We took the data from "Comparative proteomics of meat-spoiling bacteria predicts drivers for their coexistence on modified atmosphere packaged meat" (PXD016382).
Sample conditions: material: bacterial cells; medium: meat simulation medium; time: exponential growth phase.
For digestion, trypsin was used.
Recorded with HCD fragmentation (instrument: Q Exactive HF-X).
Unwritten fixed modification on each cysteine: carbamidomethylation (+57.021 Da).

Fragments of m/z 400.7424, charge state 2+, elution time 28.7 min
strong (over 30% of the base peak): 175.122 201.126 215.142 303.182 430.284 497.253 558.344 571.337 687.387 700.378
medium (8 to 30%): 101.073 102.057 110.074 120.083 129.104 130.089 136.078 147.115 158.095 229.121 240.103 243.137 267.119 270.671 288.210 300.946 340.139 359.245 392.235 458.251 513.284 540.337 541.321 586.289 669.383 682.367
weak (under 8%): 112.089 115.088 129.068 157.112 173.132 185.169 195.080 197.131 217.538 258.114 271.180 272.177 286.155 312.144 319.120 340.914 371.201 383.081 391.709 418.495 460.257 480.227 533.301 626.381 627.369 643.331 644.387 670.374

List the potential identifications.
IEQAALR
P(correct): 0.99

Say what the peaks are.
101.073 (immonium Q), 102.057 (immonium E), 112.089 (immonium R-17), 157.112 (y1-18), 158.095 (y1-17), 175.122 (y1), 215.142 (a2), 243.137 (b2), 271.180 (y2-17), 288.210 (y2), 359.245 (y3), 371.201 (b3), 430.284 (y4), 541.321 (y5-17), 558.344 (y5), 669.383 (y6-18), 687.387 (y6)

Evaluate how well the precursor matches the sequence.
The error is +18.8 ppm, given a calculated m/z of 400.7349.

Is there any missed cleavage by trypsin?
No, none.

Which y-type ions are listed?
y1, y2, y3, y4, y5 and y6.